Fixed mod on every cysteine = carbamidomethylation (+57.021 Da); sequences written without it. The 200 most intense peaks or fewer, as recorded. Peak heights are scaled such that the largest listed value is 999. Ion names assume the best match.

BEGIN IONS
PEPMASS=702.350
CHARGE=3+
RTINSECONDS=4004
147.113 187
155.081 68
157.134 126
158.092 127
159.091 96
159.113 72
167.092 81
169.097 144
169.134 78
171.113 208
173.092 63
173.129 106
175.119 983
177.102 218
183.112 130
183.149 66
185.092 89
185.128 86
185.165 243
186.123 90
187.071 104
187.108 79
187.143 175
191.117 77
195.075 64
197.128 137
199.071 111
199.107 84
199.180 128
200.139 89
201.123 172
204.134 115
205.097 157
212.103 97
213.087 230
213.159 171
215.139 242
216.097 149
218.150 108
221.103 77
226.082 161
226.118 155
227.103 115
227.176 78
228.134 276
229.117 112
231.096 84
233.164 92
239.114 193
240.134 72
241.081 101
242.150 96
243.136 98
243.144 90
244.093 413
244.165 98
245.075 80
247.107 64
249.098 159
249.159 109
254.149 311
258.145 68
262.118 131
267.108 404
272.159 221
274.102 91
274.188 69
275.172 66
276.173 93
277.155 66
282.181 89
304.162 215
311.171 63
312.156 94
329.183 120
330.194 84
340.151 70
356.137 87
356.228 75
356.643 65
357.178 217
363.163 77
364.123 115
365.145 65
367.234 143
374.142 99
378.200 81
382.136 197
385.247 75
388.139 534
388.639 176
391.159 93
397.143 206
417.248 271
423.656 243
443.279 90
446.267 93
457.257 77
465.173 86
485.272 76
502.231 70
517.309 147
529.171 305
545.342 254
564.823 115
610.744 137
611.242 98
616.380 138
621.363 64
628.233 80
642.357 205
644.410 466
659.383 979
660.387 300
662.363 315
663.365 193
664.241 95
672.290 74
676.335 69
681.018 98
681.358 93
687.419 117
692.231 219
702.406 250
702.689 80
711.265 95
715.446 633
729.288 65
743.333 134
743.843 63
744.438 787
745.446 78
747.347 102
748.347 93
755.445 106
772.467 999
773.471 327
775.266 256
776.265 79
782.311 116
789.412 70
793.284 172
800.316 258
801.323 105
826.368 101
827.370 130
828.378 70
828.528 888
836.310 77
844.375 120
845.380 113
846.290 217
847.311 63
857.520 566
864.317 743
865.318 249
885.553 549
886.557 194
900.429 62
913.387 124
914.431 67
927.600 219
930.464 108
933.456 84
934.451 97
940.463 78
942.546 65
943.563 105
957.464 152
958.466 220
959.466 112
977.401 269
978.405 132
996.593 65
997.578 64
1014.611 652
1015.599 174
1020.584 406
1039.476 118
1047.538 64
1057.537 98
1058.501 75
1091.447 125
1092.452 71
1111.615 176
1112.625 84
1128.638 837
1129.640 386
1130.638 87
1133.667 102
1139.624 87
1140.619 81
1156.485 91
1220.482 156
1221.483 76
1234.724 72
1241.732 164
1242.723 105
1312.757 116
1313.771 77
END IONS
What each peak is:
- int(TA-H2O), 155.081
- int(AI-CO), 157.134
- y1-NH3, 158.092
- int(TA), 173.092
- y1, 175.119
- int(AI), 185.128
- int(LI-CO), 199.180
- int(IN-CO), 200.139
- int(EL-CO), 215.139
- int(NE-CO), 216.097
- int(NE-H2O), 226.082
- int(LI), 227.176
- int(IN), 228.134
- a2, 239.114
- int(EL), 243.136
- int(NK), 243.144
- int(NE), 244.093
- int(ED), 245.075
- b2-H2O, 249.098
- b2, 267.108
- y2, 304.162
- y5++, 330.194
- int(INK), 356.228
- int(INE), 357.178
- b3-H2O, 364.123
- b3, 382.136
- b6-H2O++, 388.139
- b6-H2O++ M+1, 388.639
- b6++, 397.143
- y3, 417.248
- b7-H2O++, 423.656
- y7++, 443.279
- b4-CH4SO, 465.173
- int(NKLE), 485.272
- b4, 529.171
- y4, 545.342
- y9++, 564.823
- b10++, 610.744
- b10++ M+1, 611.242
- y10++, 621.363
- b5-CH4SO, 628.233
- y5-NH3, 642.357
- y5, 659.383
- y5 M+1, 660.387
- a5, 664.241
- precursor-CH4SO+++, 681.018
- precursor-CH4SO+++ M+1, 681.358
- b5, 692.231
- b6-CH4SO, 729.288
- y6-NH3, 755.445
- y6, 772.467
- y6 M+1, 773.471
- b6-H2O, 775.266
- b6-H2O M+1, 776.265
- b6, 793.284
- b7-CH4SO, 800.316
- b7-CH4SO M+1, 801.323
- b7, 864.317
- b7 M+1, 865.318
- y7, 885.553
- y7 M+1, 886.557
- b8, 977.401
- b8 M+1, 978.405
- y8-H2O, 996.593
- y8-NH3, 997.578
- b9, 1091.447
- b9 M+1, 1092.452
- y9-NH3, 1111.615
- y9-NH3 M+1, 1112.625
- y9, 1128.638
- y9 M+1, 1129.640
- y9 M+2, 1130.638
- b10-CH4SO, 1156.485
- b10, 1220.482
- b10 M+1, 1221.483
- y10, 1241.732
- y11, 1312.757
- y11 M+1, 1313.771
ID: HEDM[+15.9949]YTAINELINKLER (99%)
Modifications: oxidation on M4; Molecular formula: C90H145N25O31S; Monoisotopic mass: 2104.0259 Da; Intensity explained: 49%; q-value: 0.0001; Protein match: Ribosome-associated factor Y (yfiA, P0AD51); Residues: 67-83; Residues the ladder does not order: H1-E2

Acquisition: Organism: Escherichia coli. For digestion, trypsin was used. The spectra come from Q Exactive, and fragmentation was by HCD.